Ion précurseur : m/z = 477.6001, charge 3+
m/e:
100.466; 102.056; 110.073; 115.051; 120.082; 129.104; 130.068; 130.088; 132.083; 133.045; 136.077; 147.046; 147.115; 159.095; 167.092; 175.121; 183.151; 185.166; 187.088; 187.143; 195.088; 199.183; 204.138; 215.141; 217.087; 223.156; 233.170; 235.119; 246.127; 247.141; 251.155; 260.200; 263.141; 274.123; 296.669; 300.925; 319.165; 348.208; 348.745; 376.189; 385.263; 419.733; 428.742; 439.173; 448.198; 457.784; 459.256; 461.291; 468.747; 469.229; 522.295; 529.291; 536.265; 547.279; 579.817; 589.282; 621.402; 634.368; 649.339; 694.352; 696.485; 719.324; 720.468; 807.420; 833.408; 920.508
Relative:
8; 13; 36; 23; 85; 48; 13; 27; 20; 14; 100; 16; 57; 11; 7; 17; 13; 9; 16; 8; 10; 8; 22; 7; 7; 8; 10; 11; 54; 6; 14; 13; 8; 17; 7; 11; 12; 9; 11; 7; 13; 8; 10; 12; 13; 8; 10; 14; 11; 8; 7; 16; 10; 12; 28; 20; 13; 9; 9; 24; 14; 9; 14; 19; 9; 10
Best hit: YPLHILFVEDGK
Confidence in the match: confident
Modified residues: none; Molecular formula: C69H103N15O18; Share of listed intensity explained: 47%; Bonds covered: 10 of 11; From protein: AP-1 complex subunit beta-1 (AP1B1, Q10567); Residues: 829-840; Stretches of unproven order: P2-L3
Fragment assignments: imm(Y) = 136.077 | imm(F) = 120.082 | y1 = 147.115 | y1-H2O = 129.104 | imm(H) = 110.073 | y1-NH3 = 130.088 | y6 = 694.352 | y2 = 204.138 | y7 = 807.420 | y9++ = 529.291 | PLHI internal = 461.291 | y4 = 448.198 | imm(E) = 102.056 | y5 = 547.279 | y3 = 319.165 | y8 = 920.508 | y11++ = 634.368 | PLH internal = 348.208 | FVE internal = 376.189

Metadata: Organism(s): Homo sapiens. The sample: strain: HK-2; material: cells; treatment: sodium oxalate. enzyme=trypsin. The mass spectrometer used was Q Exactive, with HCD as the fragmentation method.